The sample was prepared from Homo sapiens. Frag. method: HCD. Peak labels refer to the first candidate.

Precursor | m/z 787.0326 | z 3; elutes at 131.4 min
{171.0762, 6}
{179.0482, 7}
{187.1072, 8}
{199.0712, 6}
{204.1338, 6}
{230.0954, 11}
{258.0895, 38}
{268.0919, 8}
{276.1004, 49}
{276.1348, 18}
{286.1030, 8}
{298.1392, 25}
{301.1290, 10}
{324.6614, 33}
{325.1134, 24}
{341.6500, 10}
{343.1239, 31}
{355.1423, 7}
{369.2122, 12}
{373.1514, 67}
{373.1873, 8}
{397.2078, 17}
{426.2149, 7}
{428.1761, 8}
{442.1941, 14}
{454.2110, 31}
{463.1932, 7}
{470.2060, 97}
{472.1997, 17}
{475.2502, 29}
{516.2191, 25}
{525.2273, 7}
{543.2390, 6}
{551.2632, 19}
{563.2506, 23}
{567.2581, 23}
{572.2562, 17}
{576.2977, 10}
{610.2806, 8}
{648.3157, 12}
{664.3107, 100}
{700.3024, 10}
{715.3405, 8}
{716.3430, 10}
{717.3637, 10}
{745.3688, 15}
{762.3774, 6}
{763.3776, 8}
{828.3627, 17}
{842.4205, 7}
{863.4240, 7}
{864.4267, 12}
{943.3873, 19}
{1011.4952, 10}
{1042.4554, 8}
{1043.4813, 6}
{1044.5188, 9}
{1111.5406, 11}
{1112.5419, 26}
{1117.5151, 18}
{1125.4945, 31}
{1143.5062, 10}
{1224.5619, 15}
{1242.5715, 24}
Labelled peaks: {"664.3107": "y6", "470.2060": "y4", "373.1514": "y3", "276.1004": "y2", "258.0895": "y2-H2O", "454.2110": "internal VPC(+57.02)P", "1125.4945": "b10-H2O", "516.2191": "b4", "1242.5715": "b11", "563.2506": "b10-H2O++", "567.2581": "y5", "551.2632": "internal PC(+57.02)PVP", "943.3873": "b8", "1117.5151": "y10", "828.3627": "b7", "472.1997": "b8++", "572.2562": "b10++", "1224.5619": "b11-H2O", "648.3157": "internal PC(+57.02)PVPP", "1143.5062": "b10", "700.3024": "b6", "341.6500": "b6-H2O++", "301.1290": "b2", "1042.4554": "b9", "428.1761": "internal PSQD", "763.3776": "y7", "355.1423": "y3-H2O", "179.0482": "y1", "463.1932": "b8-H2O++"}
Likeliest peptide: HYTNPSQDVTVPC(+57.02)PVPPPPPC(+57.02)
Estimated confidence: high, 99%
Modified residues: carbamidomethylation on C13 and carbamidomethylation on C21
Molecular formula: C104H155N27O32S2
Precursor mass error: -0.6 ppm
Intensity explained: 62%
Neutral mass: 2358.076 Da